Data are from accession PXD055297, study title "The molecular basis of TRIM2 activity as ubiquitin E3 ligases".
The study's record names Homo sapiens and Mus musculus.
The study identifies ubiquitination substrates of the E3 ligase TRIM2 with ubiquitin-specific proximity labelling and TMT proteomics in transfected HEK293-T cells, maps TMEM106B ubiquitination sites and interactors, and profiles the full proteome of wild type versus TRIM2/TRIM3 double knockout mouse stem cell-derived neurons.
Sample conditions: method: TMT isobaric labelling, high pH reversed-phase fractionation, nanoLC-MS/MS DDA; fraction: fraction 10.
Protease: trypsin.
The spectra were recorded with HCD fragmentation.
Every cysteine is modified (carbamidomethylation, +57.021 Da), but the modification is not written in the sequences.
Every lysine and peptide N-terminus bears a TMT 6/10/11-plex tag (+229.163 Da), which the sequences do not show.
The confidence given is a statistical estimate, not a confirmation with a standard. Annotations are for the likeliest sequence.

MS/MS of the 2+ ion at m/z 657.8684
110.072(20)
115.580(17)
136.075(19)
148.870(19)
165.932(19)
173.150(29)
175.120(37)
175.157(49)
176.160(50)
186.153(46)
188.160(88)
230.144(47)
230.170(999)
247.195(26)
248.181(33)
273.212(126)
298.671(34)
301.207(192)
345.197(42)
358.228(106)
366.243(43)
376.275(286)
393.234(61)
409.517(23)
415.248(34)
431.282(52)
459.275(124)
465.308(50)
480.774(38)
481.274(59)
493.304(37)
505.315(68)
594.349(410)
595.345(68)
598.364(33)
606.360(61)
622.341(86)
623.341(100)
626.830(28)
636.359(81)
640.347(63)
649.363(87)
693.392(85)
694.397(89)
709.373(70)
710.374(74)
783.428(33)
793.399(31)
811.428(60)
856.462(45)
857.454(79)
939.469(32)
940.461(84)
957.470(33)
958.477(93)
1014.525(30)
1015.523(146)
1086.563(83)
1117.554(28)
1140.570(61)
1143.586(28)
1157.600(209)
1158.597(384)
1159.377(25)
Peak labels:
136.075	imm Y
230.170	cleaved tag
273.212	a1
301.207	b1
358.228	b2
376.275	y1
431.282	a3
459.275	b3
505.315	y2
606.360	y3
622.341	b4
649.363	precursor-NH3²⁺
693.392	y4
709.373	b5
856.462	y5
939.469	b7
1014.525	y7
Top candidate: AGTYSTEK (99%)
Modifications: only the fixed ones
Formula: C52[13C]8H97N11[15N]2O19
Theoretical neutral mass: 1313.7233 Da
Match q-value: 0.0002
Source protein: Neuroguidin (Ngdn, Q9DB96)
Taxon: Mus musculus
Measured neutral mass: 1313.722 Da
Stretches of unproven order: none